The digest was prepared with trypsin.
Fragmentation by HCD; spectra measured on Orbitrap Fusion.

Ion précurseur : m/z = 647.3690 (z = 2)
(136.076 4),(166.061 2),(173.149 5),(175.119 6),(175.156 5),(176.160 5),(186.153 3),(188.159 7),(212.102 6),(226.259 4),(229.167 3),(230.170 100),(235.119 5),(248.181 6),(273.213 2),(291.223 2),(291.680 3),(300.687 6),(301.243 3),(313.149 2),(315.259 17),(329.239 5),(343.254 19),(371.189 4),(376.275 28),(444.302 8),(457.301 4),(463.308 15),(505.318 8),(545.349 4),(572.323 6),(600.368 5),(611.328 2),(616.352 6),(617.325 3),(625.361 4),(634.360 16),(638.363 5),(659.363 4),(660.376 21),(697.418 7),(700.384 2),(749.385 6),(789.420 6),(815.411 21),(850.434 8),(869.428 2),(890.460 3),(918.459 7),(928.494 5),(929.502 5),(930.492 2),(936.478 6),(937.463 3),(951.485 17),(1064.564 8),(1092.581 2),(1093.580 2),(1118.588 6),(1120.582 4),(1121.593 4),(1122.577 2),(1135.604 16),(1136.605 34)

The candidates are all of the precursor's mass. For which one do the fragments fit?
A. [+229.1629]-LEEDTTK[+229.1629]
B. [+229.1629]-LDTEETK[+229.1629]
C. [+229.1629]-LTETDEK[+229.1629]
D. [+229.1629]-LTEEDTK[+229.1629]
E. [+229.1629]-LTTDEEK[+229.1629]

It's E: [+229.1629]-LTTDEEK[+229.1629]. Series b and y, matched ions: 4 for A, 4 for B, 8 for C, 6 for D and 12 for E.

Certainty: 0.99
Fragment matches: 376.275 = y1, 505.318 = y2, 634.360 = y3, 749.385 = y4, 850.434 = y5, 951.485 = y6, 343.254 = b1, 444.302 = b2, 545.349 = b3, 660.376 = b4, 789.420 = b5, 918.459 = b6, 616.352 = y3-H2O, 315.259 = a1, 890.460 = a6, 638.363 = precursor-H2O++, 230.170 = whole tag